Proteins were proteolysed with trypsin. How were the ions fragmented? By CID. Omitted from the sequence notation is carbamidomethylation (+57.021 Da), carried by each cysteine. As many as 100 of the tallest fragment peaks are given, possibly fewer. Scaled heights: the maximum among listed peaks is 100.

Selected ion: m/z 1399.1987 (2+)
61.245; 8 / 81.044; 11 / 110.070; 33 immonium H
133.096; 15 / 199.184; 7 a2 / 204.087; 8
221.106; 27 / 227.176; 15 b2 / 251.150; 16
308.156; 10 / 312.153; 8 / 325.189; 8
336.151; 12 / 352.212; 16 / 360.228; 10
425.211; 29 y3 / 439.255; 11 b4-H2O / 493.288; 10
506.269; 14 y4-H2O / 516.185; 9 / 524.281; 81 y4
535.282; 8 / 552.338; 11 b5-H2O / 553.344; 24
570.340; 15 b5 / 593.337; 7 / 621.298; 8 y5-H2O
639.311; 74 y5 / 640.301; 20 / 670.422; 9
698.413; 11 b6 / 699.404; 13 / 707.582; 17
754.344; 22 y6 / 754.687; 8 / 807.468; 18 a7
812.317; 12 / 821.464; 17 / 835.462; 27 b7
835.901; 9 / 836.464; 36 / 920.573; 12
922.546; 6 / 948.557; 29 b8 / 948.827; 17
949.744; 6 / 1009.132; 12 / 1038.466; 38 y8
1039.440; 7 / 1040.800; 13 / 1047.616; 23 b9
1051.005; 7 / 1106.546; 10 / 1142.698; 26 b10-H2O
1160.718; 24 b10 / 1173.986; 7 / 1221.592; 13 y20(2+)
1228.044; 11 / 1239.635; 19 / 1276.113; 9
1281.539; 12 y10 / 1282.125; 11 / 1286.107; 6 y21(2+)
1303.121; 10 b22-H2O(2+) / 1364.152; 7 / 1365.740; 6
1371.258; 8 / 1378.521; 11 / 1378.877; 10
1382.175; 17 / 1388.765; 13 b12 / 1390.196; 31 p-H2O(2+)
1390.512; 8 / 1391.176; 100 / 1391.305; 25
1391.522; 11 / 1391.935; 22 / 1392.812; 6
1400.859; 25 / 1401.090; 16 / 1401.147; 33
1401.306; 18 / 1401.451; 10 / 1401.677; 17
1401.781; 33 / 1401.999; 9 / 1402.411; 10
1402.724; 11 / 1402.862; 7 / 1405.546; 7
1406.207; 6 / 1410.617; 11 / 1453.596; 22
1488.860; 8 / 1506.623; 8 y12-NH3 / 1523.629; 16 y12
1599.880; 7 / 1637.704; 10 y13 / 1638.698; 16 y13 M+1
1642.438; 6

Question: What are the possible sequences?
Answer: {"IIETLQHIVLNNQQDFHDDVSYR": "secure, 99%"}

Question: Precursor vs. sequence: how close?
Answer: Referenced to the computed m/z of 1399.1988, the error is -0.1 ppm.